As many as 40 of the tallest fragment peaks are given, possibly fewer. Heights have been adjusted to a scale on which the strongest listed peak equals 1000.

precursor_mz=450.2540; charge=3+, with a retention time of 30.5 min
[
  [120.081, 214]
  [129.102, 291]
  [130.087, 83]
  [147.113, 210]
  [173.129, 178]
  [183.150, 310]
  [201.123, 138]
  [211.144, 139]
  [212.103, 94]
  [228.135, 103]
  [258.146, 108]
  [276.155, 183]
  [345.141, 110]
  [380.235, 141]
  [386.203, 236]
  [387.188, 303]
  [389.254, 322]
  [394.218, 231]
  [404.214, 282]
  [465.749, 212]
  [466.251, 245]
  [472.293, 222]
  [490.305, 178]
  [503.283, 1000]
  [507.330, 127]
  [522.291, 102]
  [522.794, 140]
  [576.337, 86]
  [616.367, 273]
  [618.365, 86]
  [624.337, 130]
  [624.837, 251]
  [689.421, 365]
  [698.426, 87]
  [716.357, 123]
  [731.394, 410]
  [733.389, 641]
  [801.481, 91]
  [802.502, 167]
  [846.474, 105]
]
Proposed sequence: KFITQDLVQEK
Est. probability: 99%
Mods: none
Bond coverage: 8 of 10
Precursor neutral mass: 1347.740 Da
Annotation:
| m/z | ion |
|---|---|
| 120.081 | immonium F |
| 129.102 | y(1)-H2O |
| 130.087 | y(1)-NH3 |
| 147.113 | y(1) |
| 228.135 | VQ internal |
| 258.146 | y(2)-H2O |
| 276.155 | y(2) |
| 345.141 | TQD internal |
| 386.203 | y(3)-H2O |
| 387.188 | y(3)-NH3 |
| 389.254 | b(3) |
| 404.214 | y(3) |
| 472.293 | b(4)-H2O |
| 490.305 | b(4) |
| 503.283 | y(4) |
| 616.367 | y(5) |
| 618.365 | b(5) |
| 716.357 | b(6)-NH3 |
| 731.394 | y(6) |
| 733.389 | b(6) |
| 846.474 | b(7) |

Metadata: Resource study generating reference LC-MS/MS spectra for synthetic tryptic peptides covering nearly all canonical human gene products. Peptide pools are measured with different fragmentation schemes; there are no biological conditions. The sample: run type: standard. Peptide fragmentation: HCD. Material: synthetic peptides.